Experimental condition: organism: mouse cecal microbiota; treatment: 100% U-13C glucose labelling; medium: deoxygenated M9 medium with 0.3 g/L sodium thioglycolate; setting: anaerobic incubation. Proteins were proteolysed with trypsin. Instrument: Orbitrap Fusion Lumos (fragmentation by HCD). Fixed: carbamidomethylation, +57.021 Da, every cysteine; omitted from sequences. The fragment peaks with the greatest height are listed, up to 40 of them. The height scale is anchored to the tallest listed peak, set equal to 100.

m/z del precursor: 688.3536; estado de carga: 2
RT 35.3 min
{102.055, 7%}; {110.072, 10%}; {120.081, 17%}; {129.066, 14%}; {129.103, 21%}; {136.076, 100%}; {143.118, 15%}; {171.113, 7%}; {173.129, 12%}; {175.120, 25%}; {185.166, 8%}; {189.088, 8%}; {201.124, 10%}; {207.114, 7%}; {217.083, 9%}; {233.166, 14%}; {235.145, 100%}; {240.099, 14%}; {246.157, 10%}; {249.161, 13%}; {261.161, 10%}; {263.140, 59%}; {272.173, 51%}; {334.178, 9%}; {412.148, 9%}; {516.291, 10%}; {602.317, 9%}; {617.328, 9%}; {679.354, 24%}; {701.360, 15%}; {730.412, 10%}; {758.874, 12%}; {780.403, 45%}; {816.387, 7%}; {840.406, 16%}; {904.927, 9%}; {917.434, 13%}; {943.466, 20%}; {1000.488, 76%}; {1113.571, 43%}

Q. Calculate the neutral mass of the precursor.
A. In daltons, 1374.693, from (m/z − 1.00728) × 2.

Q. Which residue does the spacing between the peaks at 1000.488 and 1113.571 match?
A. The gap amounts to 113.083; the matching residue is leucine or isoleucine (L/I) at residue mass 113.084.

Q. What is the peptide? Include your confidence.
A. VYLGYTYNQVR - 0.99

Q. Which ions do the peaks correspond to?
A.
imm Y 136.076
internal LG-CO 143.118
internal LG 171.113
y1 175.120
a2 235.145
b2 263.140
internal YLG 334.178
y4 516.291
y5 679.354
y6 780.403
y7 943.466
y8 1000.488
y9 1113.571

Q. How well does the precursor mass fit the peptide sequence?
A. Theory gives m/z 688.3539; the error is then -0.4 ppm.